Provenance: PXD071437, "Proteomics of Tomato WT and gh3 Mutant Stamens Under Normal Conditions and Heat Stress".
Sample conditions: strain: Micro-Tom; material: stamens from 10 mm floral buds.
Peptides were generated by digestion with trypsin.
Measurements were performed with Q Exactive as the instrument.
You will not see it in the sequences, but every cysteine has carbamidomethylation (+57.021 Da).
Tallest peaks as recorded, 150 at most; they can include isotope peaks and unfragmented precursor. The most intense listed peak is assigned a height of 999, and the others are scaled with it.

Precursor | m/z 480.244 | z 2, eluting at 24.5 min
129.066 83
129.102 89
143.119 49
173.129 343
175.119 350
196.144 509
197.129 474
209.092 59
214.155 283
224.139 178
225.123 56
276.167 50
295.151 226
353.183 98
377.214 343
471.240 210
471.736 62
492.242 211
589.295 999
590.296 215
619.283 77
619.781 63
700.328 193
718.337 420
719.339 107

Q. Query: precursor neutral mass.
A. Result 958.473 Da; calc: (m/z − 1.00728) × 2.

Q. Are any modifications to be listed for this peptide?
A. Nope.

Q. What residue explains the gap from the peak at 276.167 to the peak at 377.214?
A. Gap: 101.047 | Match: threonine (T) | Residue mass: 101.048

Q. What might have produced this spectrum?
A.
1. QIEPDTTR [firm, 99%]

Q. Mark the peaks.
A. y1+ = 175.119 | a2+ = 214.155 | b2-H2O+ = 224.139 | b2-NH3+ = 225.123 | y2+ = 276.167 | y5++ = 295.151 | b3-H2O+ = 353.183 | y3+ = 377.214 | prec-H2O++ = 471.240 | y4+ = 492.242 | y5+ = 589.295 | y5+ M+1 = 590.296 | y6-H2O+ = 700.328 | y6+ = 718.337 | y6+ M+1 = 719.339